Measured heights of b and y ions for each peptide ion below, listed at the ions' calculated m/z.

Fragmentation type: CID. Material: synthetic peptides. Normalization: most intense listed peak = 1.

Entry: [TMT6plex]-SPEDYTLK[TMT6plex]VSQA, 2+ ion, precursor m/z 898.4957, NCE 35
[658.325,1.00] b4
[696.892,0.86] b8^2
[1138.667,0.78] y8
[746.427,0.74] b9^2
[853.972,0.67] b11^2
[789.943,0.40] b10^2
[1479.789,0.28] y11
[317.202,0.23] b1
[761.472,0.20] y5
[975.604,0.13] y7
[543.298,0.12] b3
[821.388,0.12] b5
[874.556,0.11] y6
[1253.694,0.11] y9
[1035.520,0.08] b7
[740.398,0.06] y11^2
[922.436,0.06] b6
[1392.777,0.03] b8
[414.255,0.02] b2
[627.351,0.01] y9^2
[1382.736,0.01] y10

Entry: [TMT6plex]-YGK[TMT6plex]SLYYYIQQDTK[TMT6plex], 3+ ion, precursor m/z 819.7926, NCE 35
[748.913,1.00] b8^2
[667.381,0.70] b7^2
[991.027,0.51] b12^2
[869.484,0.46] b10^2
[805.455,0.44] b9^2
[477.323,0.36] y2
[720.409,0.25] y4
[848.468,0.24] y5
[933.514,0.24] b11^2
[585.850,0.21] b6^2
[592.350,0.18] y3
[376.276,0.17] y1
[961.552,0.17] y6
[1124.615,0.09] y7
[504.318,0.08] b5^2
[1033.072,0.08] y13^2
[1041.551,0.08] b13^2
[447.776,0.05] b4^2
[1333.756,0.05] b7
[807.513,0.04] b3
[1007.629,0.04] b5
[1170.692,0.04] b6
[1287.678,0.04] y8
[1496.819,0.04] b8
[725.874,0.03] y9^2
[1609.903,0.03] b9
[393.234,0.02] b1
[404.260,0.02] b3^2
[782.416,0.02] y10^2
[894.545,0.02] b4
[1450.742,0.02] y9
[644.343,0.01] y8^2
[1004.561,0.01] y12^2

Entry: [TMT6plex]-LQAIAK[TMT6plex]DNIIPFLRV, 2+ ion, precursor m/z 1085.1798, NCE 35
[971.604,1.00] y8
[1198.756,0.88] b7
[631.393,0.40] y5
[1538.967,0.37] b10
[1026.640,0.33] b14^2
[1425.883,0.19] b9
[542.350,0.17] b3
[744.477,0.17] y6
[769.987,0.17] b10^2
[1514.926,0.17] y11
[713.445,0.16] b9^2
[655.434,0.14] b4
[757.966,0.13] y11^2
[726.471,0.11] b5
[1312.799,0.10] b8
[471.313,0.09] b2
[599.882,0.08] b7^2
[1628.010,0.08] y12
[656.903,0.07] b8^2
[850.027,0.07] y13^2
[1443.889,0.07] y10
[1699.047,0.07] y13
[892.048,0.06] b12^2
[914.056,0.06] y14^2
[343.254,0.05] b1
[1827.105,0.05] y14
[722.448,0.03] y10^2
[857.561,0.03] y7
[948.590,0.03] b13^2
[534.340,0.02] y4
[543.819,0.02] y9^2
[814.508,0.02] y12^2
[1896.172,0.02] b13
[818.514,0.01] b11^2
[1783.088,0.01] b12

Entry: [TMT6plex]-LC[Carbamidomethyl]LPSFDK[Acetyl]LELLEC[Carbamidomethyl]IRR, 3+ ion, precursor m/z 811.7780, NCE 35
[686.392,1.00] y10^2
[1130.108,0.59] b16^2
[1046.040,0.41] y16^2
[1062.549,0.34] b7
[909.483,0.30] y14^2
[616.369,0.28] b3
[794.436,0.20] b11^2
[800.454,0.16] b5
[966.025,0.15] y15^2
[503.285,0.13] b2
[480.276,0.12] y7^2
[673.373,0.11] b9^2
[343.254,0.10] b1
[737.894,0.10] b10^2
[1232.655,0.10] b8
[947.522,0.08] b6
[601.340,0.07] y9^2
[733.377,0.07] y5
[959.545,0.07] y7
[743.906,0.06] y11^2
[302.671,0.05] y4^2
[604.335,0.05] y4
[713.422,0.05] b4
[850.978,0.05] b12^2
[915.500,0.05] b13^2
[1345.739,0.05] b9
[544.798,0.04] y8^2
[846.461,0.04] y6
[860.956,0.04] y13^2
[1371.778,0.04] y10
[1474.781,0.04] b10
[331.220,0.03] y2
[444.304,0.03] y3
[1088.588,0.03] y8
[1829.992,0.03] b13
[367.192,0.02] y5^2
[423.734,0.02] y6^2
[1052.057,0.02] b15^2
[1201.672,0.01] y9
[1587.865,0.01] b11

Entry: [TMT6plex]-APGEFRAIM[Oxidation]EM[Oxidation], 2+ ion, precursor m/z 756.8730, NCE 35
[674.350,1.00] b10^2
[1212.539,0.79] y10
[301.207,0.59] b1
[584.324,0.56] b4
[929.422,0.33] y7
[609.829,0.16] b9^2
[606.773,0.11] y10^2
[536.311,0.07] b8^2
[442.131,0.06] y3
[1071.615,0.06] b8
[444.250,0.05] b6^2
[887.494,0.05] b6
[555.215,0.04] y4
[731.393,0.04] b5
[479.769,0.03] b7^2
[626.252,0.03] y5
[958.531,0.03] b7
[1218.650,0.03] b9
[1347.693,0.03] b10
[295.096,0.02] y2
[455.282,0.02] b3
[782.354,0.02] y6
[1115.486,0.02] y9
[398.260,0.01] b2